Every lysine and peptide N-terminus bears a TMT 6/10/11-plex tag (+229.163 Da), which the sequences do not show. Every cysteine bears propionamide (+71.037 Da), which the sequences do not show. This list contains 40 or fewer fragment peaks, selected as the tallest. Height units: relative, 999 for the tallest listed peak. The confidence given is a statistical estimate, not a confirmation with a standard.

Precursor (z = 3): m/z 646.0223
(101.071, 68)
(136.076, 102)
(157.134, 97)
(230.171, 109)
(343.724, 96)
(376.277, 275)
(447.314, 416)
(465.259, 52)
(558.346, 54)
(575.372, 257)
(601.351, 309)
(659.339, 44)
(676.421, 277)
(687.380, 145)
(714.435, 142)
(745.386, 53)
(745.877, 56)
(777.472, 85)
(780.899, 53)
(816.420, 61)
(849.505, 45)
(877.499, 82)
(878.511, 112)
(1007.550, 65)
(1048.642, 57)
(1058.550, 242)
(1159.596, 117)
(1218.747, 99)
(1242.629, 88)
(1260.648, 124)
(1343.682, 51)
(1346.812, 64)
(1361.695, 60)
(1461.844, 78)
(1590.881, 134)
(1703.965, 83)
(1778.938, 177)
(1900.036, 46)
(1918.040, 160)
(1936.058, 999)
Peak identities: parent+ at 1936.058, y2+ at 447.314, y4+ at 676.421, y1+ at 376.277, y3+ at 575.372, b6+ at 1058.550, b3+ at 687.380, b8+ at 1260.648, b7+ at 1159.596, y6+ at 878.511, tag ion at 230.171, b8-H2O+ at 1242.629, y5+ at 777.472, imm Q at 101.071, y7+ at 1007.550, b4+ at 816.420, b9+ at 1361.695, y3-NH3+ at 558.346, b10++ at 745.386, b11++ at 780.899, b5++ at 465.259, b9-H2O+ at 1343.682
Candidate: RWDELETTTQAK (prob. 99%)
Modifications: only the fixed ones
Formula: C79[13C]8H140N20[15N]2O27
Calculated monoisotopic mass: 1935.0467 Da
Source protein: Spectrin beta chain (Sptbn2, Q68FG2)
Location: 1364-1375
Organism: Mus musculus
Precursor neutral mass: 1935.045 Da
Residues the ladder does not order: R1-D3

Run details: The biological source of the sample is Mus musculus. The sample: material: brain myelin; mixed conditions: wild type and FA2H knockout at 6, 13 and 17 months. The protease here was trypsin. Instrument = LTQ Orbitrap Velos. Fragments with a clear isotope pattern were recalculated as singly charged ions.